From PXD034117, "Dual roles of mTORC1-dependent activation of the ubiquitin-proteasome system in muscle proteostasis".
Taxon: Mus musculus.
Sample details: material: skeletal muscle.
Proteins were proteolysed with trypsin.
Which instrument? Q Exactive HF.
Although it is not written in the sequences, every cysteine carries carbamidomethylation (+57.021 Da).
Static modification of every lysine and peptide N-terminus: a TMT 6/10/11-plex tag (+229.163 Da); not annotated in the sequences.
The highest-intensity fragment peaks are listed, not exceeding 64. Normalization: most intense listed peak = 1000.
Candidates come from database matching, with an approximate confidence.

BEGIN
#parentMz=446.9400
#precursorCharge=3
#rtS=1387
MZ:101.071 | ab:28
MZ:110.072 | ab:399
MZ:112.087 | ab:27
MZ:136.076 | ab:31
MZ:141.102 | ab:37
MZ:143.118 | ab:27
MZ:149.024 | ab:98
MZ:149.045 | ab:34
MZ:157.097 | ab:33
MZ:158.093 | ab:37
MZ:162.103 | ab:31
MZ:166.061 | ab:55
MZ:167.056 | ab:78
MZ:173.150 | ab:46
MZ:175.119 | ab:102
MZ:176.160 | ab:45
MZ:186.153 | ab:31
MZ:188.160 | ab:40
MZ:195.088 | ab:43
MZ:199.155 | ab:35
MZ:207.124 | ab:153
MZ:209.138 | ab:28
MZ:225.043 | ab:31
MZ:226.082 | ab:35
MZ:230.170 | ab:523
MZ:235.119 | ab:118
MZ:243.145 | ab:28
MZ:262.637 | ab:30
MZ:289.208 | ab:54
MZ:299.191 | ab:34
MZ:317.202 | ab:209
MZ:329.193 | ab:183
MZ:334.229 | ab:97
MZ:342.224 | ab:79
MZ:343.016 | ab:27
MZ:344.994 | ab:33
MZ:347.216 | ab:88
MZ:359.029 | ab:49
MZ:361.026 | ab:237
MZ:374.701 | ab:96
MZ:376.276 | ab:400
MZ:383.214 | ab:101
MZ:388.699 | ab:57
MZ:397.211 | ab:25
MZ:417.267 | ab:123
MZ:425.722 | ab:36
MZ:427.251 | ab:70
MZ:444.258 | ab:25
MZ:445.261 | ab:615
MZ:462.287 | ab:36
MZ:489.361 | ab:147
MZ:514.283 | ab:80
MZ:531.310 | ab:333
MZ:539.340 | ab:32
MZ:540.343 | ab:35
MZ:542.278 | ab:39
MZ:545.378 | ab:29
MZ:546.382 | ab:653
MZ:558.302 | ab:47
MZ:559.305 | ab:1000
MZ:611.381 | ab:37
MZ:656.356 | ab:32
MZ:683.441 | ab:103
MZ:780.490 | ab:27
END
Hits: {"SQNPHGLK": "90%"}
Mods: only the fixed ones | Matched intensity: 71% | Bonds covered: 7 of 7 | Protein: Cullin-1 (Cul1, Q9WTX6) | Location: 6-13 | Species: Mus musculus | Observed mass: 1337.798 Da | Residues the ladder does not order: none
Peak assignments:
101.071,imm. Q
110.072,imm. H
195.088,int(HG)
207.124,int(PH-CO)
230.170,cleaved tag
235.119,int(PH)
289.208,a1
317.202,b1
342.224,y4++
376.276,y1
388.699,b5-NH3++
397.211,b5++
417.267,a2
425.722,b6++
427.251,b2-H2O
445.261,b2
489.361,y2
531.310,a3
542.278,b3-NH3
546.382,y3
559.305,b3
656.356,b4
683.441,y4
780.490,y5